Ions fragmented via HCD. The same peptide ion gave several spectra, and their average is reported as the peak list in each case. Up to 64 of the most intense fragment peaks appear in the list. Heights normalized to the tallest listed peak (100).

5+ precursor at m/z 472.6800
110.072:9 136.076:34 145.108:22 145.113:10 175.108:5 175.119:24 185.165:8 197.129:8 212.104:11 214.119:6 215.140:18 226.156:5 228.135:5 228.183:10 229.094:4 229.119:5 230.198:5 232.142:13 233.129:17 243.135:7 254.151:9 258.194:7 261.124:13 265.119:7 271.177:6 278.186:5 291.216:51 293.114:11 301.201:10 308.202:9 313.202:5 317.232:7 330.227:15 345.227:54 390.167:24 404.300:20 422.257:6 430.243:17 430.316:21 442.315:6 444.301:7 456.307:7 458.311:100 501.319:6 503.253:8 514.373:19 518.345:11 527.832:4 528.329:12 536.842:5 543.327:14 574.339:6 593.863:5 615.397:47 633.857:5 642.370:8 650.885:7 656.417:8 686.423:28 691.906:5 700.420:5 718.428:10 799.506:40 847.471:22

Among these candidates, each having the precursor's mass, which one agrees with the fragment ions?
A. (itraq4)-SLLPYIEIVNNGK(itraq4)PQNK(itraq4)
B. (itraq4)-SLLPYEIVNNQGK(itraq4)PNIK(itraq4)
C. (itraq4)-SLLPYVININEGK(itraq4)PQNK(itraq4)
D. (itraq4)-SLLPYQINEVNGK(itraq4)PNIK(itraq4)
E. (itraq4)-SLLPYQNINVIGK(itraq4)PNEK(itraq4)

B: (itraq4)-SLLPYEIVNNQGK(itraq4)PNIK(itraq4). Matched b and y ions by option: 6 for A, 15 for B, 5 for C, 10 for D and 6 for E.

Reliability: 0.99
Labelled peaks:
m/z 136.076: immonium Y
m/z 145.108: tag ion
m/z 212.104: internal-PN
m/z 214.119: internal-VN
m/z 215.140: internal-EI-CO
m/z 228.135: internal-NI
m/z 229.094: internal-NN
m/z 232.142: b1
m/z 233.129: internal-PY-CO
m/z 243.135: internal-EI
m/z 261.124: internal-PY
m/z 265.119: internal-YE-CO
m/z 291.216: y1
m/z 293.114: internal-YE
m/z 308.202: y4^2
m/z 317.232: a2
m/z 330.227: internal-GK(itraq4)
m/z 345.227: b2
m/z 390.167: internal-PYE
m/z 404.300: y2
m/z 430.316: a3
m/z 444.301: y5^2
m/z 458.311: b3
m/z 501.319: y3-NH3
m/z 503.253: internal-LPYE
m/z 518.345: y3
m/z 528.329: y7-NH3^2
m/z 536.842: y7^2
m/z 593.863: y8^2
m/z 615.397: y4
m/z 642.370: y9-NH3^2
m/z 650.885: y9^2
m/z 691.906: y10-NH3^2
m/z 700.420: y10^2
m/z 718.428: b5
m/z 847.471: b6